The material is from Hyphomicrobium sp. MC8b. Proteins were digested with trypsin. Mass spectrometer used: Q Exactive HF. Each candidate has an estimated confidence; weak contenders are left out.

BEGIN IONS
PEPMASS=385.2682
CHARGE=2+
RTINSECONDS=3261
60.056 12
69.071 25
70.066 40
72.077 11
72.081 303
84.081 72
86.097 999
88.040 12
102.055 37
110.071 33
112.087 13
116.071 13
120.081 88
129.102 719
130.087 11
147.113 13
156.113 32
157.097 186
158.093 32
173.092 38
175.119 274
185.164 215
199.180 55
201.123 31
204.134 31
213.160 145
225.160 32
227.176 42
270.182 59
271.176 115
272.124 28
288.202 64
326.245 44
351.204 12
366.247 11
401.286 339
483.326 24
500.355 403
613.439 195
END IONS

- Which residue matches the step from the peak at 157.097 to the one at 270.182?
  The step is 113.085; leucine or isoleucine (L/I) has residue mass 113.084 and matches it.

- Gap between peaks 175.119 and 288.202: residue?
  It works out to 113.083, which fits leucine or isoleucine (L/I) (residue mass 113.084).

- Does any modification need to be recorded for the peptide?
  No.

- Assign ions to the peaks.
  immonium V 72.08
immonium L/I 86.10
immonium R-NH3 112.09
a2 129.10
b2 157.10
y1-NH3 158.09
y1 175.12
int VL-CO 185.16
int LI-CO 199.18
int VL 213.16
int LI 227.18
b3 270.18
y2-NH3 271.18
y2 288.20
int LVL 326.25
y3 401.29
y4-NH3 483.33
y4 500.36
y5 613.44

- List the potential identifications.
  GVLVLIR [very likely, 95%]